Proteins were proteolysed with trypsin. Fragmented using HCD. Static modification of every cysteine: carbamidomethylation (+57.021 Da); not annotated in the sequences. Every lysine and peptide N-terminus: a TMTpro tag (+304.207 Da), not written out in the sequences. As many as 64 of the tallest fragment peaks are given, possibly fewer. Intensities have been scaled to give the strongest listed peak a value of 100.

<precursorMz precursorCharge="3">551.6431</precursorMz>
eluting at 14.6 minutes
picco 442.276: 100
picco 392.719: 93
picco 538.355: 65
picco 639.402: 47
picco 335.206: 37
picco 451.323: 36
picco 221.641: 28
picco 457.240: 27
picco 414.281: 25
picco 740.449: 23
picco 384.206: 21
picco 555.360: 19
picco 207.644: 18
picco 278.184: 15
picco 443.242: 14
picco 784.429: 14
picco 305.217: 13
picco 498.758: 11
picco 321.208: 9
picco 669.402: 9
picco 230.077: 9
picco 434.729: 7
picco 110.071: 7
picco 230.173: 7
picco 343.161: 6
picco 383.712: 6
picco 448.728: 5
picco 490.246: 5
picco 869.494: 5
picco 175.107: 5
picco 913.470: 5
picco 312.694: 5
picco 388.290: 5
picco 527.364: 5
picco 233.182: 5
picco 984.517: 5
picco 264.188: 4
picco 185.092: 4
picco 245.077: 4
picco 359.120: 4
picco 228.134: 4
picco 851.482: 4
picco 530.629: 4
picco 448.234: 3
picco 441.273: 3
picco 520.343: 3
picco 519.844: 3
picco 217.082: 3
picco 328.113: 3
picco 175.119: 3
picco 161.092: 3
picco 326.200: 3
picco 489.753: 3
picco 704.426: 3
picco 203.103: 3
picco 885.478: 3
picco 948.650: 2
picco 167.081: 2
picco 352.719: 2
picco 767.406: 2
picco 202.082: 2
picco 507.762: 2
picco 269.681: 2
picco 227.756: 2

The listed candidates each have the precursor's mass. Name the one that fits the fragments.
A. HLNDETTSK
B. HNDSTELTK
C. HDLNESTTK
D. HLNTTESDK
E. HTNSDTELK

A - HLNDETTSK. Series b and y, matched ions: 18 for A, 3 for B, 9 for C, 8 for D and 3 for E.

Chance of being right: 99%
Marked peaks:
110.071	immonium H
175.107	int TT-CO
185.092	int TT-H2O
202.082	int ND-CO
203.103	int TT
217.082	int DE-CO
221.641	b1²⁺
228.134	int LN
230.077	int ND
245.077	int DE
269.681	y2²⁺
278.184	b2²⁺
305.217	cleaved tag
326.200	b3-H2O²⁺
335.206	b3²⁺
343.161	int LND
359.120	int NDE
383.712	b4-H2O²⁺
384.206	b4-NH3²⁺
392.719	b4²⁺
414.281	a1
442.276	b1
448.234	b5-H2O²⁺
448.728	b5-NH3²⁺
451.323	y1
457.240	b5²⁺
498.758	b6-H2O²⁺
507.762	b6²⁺
520.343	y2-H2O
527.364	a2
538.355	y2
555.360	b2
639.402	y3
669.402	b3
740.449	y4
767.406	b4-NH3
784.429	b4
851.482	y5-H2O
869.494	y5
885.478	a5
913.470	b5
984.517	y6